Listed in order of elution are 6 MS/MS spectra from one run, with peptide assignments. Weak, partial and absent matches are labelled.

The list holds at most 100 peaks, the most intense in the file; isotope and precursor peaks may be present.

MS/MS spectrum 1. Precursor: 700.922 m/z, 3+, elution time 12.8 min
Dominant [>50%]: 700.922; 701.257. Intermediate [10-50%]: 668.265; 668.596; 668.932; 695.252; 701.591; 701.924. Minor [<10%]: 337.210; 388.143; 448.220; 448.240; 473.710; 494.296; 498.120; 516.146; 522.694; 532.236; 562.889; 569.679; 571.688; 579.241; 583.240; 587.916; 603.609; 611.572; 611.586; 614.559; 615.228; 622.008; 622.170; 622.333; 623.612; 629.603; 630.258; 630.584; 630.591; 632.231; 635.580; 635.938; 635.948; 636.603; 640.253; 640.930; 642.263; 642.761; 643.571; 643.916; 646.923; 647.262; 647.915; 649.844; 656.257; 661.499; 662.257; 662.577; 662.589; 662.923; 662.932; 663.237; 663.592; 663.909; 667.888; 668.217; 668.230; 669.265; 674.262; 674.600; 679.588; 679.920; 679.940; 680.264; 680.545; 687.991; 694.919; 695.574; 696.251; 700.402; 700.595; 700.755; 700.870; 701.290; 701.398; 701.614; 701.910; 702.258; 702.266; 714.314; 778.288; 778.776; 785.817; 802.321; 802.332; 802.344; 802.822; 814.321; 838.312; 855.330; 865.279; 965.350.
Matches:
  DGSGT[+79.9663]PSRHS[+79.9663]LSGSS[+79.9663]PGM[+15.9949]K [45%]
  DGS[+79.9663]GTPSRHS[+79.9663]LSGSS[+79.9663]PGM[+15.9949]K [25%]
  DGSGT[+79.9663]PSRHS[+79.9663]LSGS[+79.9663]SPGM[+15.9949]K [5%]
  DGSGT[+79.9663]PS[+79.9663]RHSLSGSS[+79.9663]PGM[+15.9949]K [5%]
  something else [20%]
These differ only in where the modification sits.
Fragment matches (best match):
y4: 448.220
b5: 498.120
b10-H3PO4 2+: 522.694
b10 2+: 571.688
b11-H3PO4 2+: 579.241
y11-H3PO4 2+: 583.240
y16 3+: 614.559
y5: 615.228
y11 2+: 632.231
y17 3+: 643.571
y18 3+: 662.577
b12-NH3 2+: 663.237
parent-H3PO4 3+: 668.265
parent-H3PO4 3+ iso1: 668.596
parent-H3PO4 3+ iso2: 668.932
parent-H3PO4 3+ iso3: 669.265
parent-CH4SO 3+: 679.588
parent-CH4SO 3+ iso1: 679.920
parent-H2O 3+: 694.919
parent-NH3 3+: 695.252
parent 3+: 700.922
parent 3+ iso1: 701.257
parent 3+ iso2: 701.591
parent 3+ iso3: 701.924
b15-H3PO4 2+: 778.288
y14 2+: 802.321
y14 2+ iso1: 802.822
b8: 838.312
b17-H3PO4 2+: 855.330

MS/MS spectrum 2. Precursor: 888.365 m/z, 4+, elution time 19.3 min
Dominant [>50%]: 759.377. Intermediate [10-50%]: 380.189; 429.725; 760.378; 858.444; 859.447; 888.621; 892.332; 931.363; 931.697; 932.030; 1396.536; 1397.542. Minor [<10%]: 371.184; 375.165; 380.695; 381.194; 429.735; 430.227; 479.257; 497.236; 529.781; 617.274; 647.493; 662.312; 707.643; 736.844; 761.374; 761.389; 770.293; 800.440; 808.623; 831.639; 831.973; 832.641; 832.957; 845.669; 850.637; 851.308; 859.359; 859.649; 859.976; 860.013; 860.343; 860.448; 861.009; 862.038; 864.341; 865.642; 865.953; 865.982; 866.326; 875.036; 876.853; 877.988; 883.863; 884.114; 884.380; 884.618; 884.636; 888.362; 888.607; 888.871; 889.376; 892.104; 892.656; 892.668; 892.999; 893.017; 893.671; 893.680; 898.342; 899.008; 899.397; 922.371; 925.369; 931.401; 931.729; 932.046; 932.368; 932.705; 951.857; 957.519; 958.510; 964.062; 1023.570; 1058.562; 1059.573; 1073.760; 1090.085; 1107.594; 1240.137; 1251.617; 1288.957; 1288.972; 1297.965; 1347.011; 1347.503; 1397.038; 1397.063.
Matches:
  S[+79.9663]SSQRSPS[+79.9663]PGPNHTSNSS[+79.9663]NASNATVVPQNSSAR [5%]
  S[+79.9663]SSQRS[+79.9663]PSPGPNHTSNSS[+79.9663]NASNATVVPQNSSAR [5%]
  S[+79.9663]SSQRSPS[+79.9663]PGPNHTSNS[+79.9663]SNASNATVVPQNSSAR [5%]
  S[+79.9663]SSQRS[+79.9663]PSPGPNHTSNS[+79.9663]SNASNATVVPQNSSAR [5%]
  something else [80%]
These differ only in where the modification sits.
Fragment matches (best match):
y7-H2O 2+: 371.184
y7 2+: 380.189
y7 2+ iso1: 380.695
y8 2+: 429.725
y8 2+ iso1: 430.227
y9 2+: 479.257
y10 2+: 529.781
y6: 662.312
y7: 759.377
y7 iso1: 760.378
y7 iso2: 761.374
b23 3+: 831.639
b23 3+ iso1: 831.973
y8: 858.444
y8 iso1: 859.447
parent-H2O 4+: 883.863
parent-NH3 4+: 884.114
parent 4+: 888.362
parent 4+ iso1: 888.607
parent 4+ iso1: 888.621
parent 4+ iso2: 888.871
b25 3+: 898.342
b26 3+: 931.363
b26 3+ iso1: 931.697
b26 3+ iso2: 932.030
b26 3+ iso3: 932.368
y9: 957.519
y10: 1058.562
y10 iso1: 1059.573
b24-NH3 2+: 1288.957
b25 2+: 1347.011
b25 2+ iso1: 1347.503
b26 2+: 1396.536
b26 2+ iso1: 1397.038
b26 2+ iso2: 1397.542

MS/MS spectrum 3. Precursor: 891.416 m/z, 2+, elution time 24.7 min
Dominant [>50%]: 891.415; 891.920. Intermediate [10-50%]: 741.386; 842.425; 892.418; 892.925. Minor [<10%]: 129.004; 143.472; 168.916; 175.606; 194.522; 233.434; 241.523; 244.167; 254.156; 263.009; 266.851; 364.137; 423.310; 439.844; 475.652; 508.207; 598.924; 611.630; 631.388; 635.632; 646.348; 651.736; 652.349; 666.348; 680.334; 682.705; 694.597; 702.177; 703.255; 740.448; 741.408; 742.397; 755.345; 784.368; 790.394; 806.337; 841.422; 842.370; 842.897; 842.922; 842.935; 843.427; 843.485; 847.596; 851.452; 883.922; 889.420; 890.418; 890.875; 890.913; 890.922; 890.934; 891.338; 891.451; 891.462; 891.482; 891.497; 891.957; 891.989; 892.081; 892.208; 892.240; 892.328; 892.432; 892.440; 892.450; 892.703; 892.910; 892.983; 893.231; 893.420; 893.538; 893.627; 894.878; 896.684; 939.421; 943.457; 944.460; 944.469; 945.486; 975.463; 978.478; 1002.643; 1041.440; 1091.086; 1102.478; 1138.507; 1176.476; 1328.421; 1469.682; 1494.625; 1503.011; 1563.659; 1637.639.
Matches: unidentified

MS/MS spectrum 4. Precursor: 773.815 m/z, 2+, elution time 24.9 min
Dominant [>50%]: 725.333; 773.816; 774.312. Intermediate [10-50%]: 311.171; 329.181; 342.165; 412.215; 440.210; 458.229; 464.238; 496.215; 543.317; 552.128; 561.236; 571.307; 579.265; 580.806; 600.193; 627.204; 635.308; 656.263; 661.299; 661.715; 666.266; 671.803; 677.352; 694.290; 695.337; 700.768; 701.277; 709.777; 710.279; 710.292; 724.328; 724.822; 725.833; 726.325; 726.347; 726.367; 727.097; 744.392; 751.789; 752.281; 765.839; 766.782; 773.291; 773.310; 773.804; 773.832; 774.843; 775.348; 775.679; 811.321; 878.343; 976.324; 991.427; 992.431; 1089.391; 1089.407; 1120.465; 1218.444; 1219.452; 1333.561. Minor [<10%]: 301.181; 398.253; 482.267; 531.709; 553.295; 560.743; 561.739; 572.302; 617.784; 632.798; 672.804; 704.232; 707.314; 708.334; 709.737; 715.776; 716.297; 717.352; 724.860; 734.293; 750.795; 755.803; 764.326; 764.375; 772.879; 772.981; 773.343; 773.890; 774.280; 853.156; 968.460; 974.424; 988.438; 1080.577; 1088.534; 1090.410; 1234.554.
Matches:
  GASLELS[+79.9663]DDDTESK [99%]
Chemical formula: C58H96N15O32P; Specificity: one end was not made by the enzyme
Fragment matches:
b4-H2O: 311.171
b4: 329.181
b5-H2O: 440.210
b5: 458.229
y4: 464.238
y9-H3PO4 2+: 496.215
a6: 543.317
b6-H2O: 553.295
y10-H3PO4 2+: 560.743
b6: 571.307
y5: 579.265
y11 2+: 666.266
y6: 694.290
y12-H2O 2+: 700.768
y12 2+: 709.777
y12 2+ iso1: 710.279
parent-H3PO4 2+: 724.822
parent 2+: 773.816
y8-H3PO4: 878.343
y8: 976.324
y9-H3PO4: 991.427
y9-H3PO4 iso1: 992.431
y9: 1089.391
y10-H3PO4: 1120.465
y10: 1218.444
y10 iso1: 1219.452

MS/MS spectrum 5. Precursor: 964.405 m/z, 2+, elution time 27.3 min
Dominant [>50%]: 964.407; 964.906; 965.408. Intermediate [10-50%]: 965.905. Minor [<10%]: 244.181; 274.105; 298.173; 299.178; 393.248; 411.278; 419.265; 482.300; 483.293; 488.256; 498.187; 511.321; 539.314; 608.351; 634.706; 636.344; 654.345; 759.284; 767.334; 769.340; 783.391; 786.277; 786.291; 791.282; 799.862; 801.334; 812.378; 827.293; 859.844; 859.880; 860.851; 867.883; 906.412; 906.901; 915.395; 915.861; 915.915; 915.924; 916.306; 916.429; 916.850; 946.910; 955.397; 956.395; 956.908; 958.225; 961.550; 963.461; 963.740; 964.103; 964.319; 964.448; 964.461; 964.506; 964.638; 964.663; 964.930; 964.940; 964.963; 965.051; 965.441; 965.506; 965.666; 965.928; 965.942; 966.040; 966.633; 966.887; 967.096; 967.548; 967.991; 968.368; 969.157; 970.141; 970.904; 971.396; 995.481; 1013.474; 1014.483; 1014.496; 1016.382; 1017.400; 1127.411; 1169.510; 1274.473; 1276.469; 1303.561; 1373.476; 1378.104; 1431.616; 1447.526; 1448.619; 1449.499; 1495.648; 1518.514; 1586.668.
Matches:
  PLSLAGDEETEC[+57.0215]QSS[+79.9663]PK [85%]
  PLSLAGDEETEC[+57.0215]QS[+79.9663]SPK [15%]
These differ only in where the modification sits.
Chemical formula: C75H123N20O35PS
Fragment matches (best match):
b3: 298.173
b4-H2O: 393.248
b5: 482.300
y4: 498.187
a6: 511.321
b6: 539.314
b7-H2O: 636.344
b7: 654.345
y13 2+: 759.284
b8: 783.391
y6: 786.291
y16 2+: 915.861
parent-H2O 2+: 955.397
parent 2+: 964.407
b10-H2O: 995.481
b10: 1013.474
b10 iso1: 1014.483
y8: 1016.382
y9-H2O: 1127.411
y10: 1274.473
b15-H3PO4: 1586.668

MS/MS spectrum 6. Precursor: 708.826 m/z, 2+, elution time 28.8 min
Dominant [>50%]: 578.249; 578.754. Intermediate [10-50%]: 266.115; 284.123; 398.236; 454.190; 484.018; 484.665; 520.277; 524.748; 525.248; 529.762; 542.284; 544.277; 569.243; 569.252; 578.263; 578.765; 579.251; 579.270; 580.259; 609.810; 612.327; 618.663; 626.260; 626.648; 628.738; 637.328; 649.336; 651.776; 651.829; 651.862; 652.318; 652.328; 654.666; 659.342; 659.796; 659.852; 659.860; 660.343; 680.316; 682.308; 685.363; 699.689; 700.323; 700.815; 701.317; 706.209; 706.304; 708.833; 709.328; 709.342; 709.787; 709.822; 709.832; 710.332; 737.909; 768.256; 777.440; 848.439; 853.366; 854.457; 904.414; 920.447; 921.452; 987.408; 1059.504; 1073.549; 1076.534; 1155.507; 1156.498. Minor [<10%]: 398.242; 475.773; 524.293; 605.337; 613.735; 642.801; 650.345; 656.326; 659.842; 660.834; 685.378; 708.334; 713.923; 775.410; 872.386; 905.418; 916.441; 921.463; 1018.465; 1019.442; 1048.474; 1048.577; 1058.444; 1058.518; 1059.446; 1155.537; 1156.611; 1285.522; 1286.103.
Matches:
  LFPADTS[+79.9663]PSTATK isolated at M+1 [25%]
  LFPADTSPSTAT[+79.9663]K isolated at M+1 [10%]
  something else [65%]
These differ only in where the modification sits.
Fragment matches (best match):
internal-PAD: 284.123
b5: 544.277
y11-H2O 2+: 569.243
y11 2+: 578.249
y11 2+ iso1: 578.754
y11 2+ iso2: 579.251
y12 2+: 651.776
parent-H3PO4 2+: 659.342
parent-H3PO4 2+ iso1: 659.842
parent 2+: 708.334
parent 2+ iso1: 708.833
y8: 872.386
y9: 987.408
y10: 1058.444
y10 iso1: 1059.446
y11: 1155.507
y12-NH3: 1285.522

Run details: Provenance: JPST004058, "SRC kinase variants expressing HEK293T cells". The biological source of the sample is Homo sapiens. Digestion was done with trypsin.